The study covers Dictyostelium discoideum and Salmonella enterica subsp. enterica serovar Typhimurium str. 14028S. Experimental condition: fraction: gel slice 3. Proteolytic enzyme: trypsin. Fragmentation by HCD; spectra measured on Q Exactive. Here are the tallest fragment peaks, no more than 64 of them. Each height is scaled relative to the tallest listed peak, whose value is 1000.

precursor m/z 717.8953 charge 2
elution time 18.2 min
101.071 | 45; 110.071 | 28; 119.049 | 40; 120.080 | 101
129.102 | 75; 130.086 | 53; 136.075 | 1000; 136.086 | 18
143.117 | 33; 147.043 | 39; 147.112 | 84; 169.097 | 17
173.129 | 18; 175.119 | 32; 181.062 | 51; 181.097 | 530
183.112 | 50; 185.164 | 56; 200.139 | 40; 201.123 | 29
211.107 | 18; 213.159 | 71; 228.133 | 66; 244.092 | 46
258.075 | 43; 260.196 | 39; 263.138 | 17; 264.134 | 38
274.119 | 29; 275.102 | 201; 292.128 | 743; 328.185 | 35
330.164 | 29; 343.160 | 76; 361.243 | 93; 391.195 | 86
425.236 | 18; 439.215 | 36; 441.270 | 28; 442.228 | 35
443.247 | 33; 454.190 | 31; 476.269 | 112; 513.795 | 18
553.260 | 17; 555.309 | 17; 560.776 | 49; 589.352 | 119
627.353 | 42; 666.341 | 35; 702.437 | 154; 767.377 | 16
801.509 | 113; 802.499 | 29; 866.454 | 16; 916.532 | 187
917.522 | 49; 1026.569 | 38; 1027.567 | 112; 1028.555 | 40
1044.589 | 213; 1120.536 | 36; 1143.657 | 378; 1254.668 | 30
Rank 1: YQVQDVLLDTIK
How sure: 99%
Formula: C65H107N15O21 | Calculated monoisotopic mass: 1433.7766 Da | Matched intensity: 74% | Cleavages seen: 10 of 11 | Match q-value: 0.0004 | Protein match: Neutral alpha-glucosidase AB (modA, Q94502) | Residues: 117-128 | Protein's organism: Dictyostelium discoideum | Observed mass: 1433.776 Da | Order taken from the database: Y1-Q2
Assigned peaks: 147.112 y1, 260.196 y2, 361.243 y3, 476.269 y4, 589.352 y5, 702.437 y6, 801.509 y7, 916.532 y8, 1044.589 y9, 1143.657 y10, 292.128 b2, 391.195 b3, 129.102 y1-H2O, 130.086 y1-NH3, 1027.567 y9-NH3, 513.795 y9-H2O^2, 627.353 y11-H2O^2, 274.119 b2-H2O, 275.102 b2-NH3, 264.134 a2, 185.164 internal-VL-CO, 200.139 internal-QV-CO, 213.159 internal-VL, 228.133 internal-QV, 244.092 internal-QD, 328.185 internal-DVL, 330.164 internal-LDT, 343.160 internal-VQD, 441.270 internal-DVLL, 442.228 internal-VQDV, 443.247 internal-LLDT, 101.071 imm. Q, 136.075 imm. Y